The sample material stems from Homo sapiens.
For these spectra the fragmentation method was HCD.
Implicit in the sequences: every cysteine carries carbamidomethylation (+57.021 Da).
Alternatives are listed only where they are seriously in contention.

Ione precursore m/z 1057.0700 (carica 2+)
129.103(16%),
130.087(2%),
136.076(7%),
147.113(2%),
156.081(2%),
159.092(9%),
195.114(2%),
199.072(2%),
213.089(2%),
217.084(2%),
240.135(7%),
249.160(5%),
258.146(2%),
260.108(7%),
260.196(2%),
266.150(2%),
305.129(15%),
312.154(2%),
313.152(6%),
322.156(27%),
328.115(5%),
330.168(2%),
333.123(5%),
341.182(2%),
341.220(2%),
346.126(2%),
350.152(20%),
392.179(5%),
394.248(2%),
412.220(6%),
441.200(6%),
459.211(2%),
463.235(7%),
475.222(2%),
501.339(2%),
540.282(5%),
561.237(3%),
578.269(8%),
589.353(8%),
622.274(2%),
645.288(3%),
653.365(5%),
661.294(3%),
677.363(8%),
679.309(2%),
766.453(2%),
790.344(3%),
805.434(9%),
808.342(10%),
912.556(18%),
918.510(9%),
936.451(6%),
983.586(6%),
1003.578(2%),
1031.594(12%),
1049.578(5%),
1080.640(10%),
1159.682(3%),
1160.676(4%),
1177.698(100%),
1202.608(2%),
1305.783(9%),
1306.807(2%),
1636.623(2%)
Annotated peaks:
147.113: y1
260.196: y2
501.339: y4
912.556: y8
983.586: y9
1080.640: y10
1177.698: y11
589.353: y11++
1305.783: y12
350.152: b2
463.235: b3
578.269: b4
679.309: b5
808.342: b6
936.451: b7
129.103: y1-H2O
130.087: y1-NH3
1159.682: y11-H2O
1160.676: y11-NH3
661.294: b5-H2O
790.344: b6-H2O
322.156: a2
195.114: internal PP
199.072: internal DT-H2O
217.084: internal DT
240.135: internal EK-H2O
258.146: internal EK
266.150: internal PPA
312.154: internal LDT-H2O
313.152: internal PSQ
328.115: internal DTE-H2O
330.168: internal LDT
341.220: internal VQL
346.126: internal DTE
392.179: internal YLD
394.248: internal KPPA
412.220: internal PSQV
459.211: internal LDTE
540.282: internal PSQVQ
653.365: internal PSQVQL
136.076: imm. Y
159.092: imm. W
Likeliest peptide: WYLDTEKPPAPSQVQLIK
How sure: 99%
Mods: none; Explained intensity: 77%; Bond coverage: 12 of 17; Source protein: Host cell factor 2 (HCFC2, Q9Y5Z7); Residues: 350-367; Species: Homo sapiens; Order not fixed by the main ion series: W1-Y2, P11-V14, Q15-L16